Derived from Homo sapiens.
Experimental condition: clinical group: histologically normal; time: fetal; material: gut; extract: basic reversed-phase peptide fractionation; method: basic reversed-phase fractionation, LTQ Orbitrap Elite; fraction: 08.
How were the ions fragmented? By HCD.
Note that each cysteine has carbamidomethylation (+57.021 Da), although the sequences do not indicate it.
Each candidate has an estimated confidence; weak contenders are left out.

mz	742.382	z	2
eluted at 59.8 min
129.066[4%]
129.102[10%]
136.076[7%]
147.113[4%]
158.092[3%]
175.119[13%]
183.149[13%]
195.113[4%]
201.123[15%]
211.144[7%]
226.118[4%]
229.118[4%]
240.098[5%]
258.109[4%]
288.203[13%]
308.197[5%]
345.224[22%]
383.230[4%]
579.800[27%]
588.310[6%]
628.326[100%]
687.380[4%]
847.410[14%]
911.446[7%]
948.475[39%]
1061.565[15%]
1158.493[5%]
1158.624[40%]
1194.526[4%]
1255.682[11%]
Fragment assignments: 175.119: y1 +R, 288.203: y2 +L, 345.224: y3 +G, 588.310: y5 +QN[Deamidated], 687.380: y6 +V, 847.410: y7 +C, 579.800: y10(2+) +PIT, 628.326: y11(2+) +P, 229.118: b2 +DI, 158.092: y1-NH3, 201.123: a2, 183.149: int(IP-CO), 195.113: int(PP), 211.144: int(IP), 308.197: int(IPP)
Suggested sequence: DIPPITCVQN[Deamidated]GLR, 95%
Modifications: deamidation on N10 | Matched intensity: 61% | Order taken from the database: D1-I2, P4-T6, Q9-N10